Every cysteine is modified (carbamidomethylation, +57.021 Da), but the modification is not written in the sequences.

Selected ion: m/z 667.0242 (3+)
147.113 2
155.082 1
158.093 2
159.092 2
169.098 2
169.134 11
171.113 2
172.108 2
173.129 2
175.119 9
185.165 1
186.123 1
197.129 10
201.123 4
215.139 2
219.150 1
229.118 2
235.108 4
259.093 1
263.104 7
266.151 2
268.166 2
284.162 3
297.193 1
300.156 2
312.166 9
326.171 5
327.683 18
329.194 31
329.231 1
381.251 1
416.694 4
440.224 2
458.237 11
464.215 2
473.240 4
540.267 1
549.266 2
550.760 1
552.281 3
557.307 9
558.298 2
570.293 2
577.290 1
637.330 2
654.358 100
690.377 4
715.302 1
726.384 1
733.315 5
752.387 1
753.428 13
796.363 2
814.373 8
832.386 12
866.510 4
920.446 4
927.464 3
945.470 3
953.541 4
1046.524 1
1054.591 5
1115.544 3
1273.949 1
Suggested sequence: FDTGSGPAVLTSLVPVEPGR
Probability correct: 0.99
Monoisotopic mass: 1998.0422 Da | Precursor error: +4.3 ppm | Share of listed intensity explained: 85% | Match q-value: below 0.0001 | Protein match: Agrin (Agrn, A2ASQ1) | Residues: 1316-1335 | Organism: Mus musculus | Observed mass: 1998.051 Da
Fragment ions: 155.08: internal GP, 158.09: y1-NH3, 169.10: internal PA, 169.13: internal VP-CO, 171.11: internal AV, 173.13: internal SL-CO, 175.12: y1, 197.13: internal VP, 201.12: internal SL, 215.14: internal LT, 229.12: internal VE, 235.11: a2, 263.10: b2, 268.17: internal PAV, 312.17: y3-NH3, 326.17: internal PVE, 327.68: y6^2, 329.19: y3, 381.25: internal PAVL, 440.22: y4-H2O, 458.24: y4, 557.31: y5, 637.33: y6-NH3, 654.36: y6, 715.30: b8-H2O, 733.32: b8, 753.43: y7, 814.37: b9-H2O, 832.39: b9, 866.51: y8, 927.46: b10-H2O, 945.47: b10, 953.54: y9, 1046.52: b11, 1054.59: y10, 1115.54: b12-H2O

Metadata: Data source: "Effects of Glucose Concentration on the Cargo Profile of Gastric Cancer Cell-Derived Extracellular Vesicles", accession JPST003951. The sample was taken from Mus musculus. The sample: strain: GAN-KP gastric cancer cells; material: extracellular vesicles from conditioned medium. The proteins were cleaved with trypsin. Spectrometer: Q Exactive.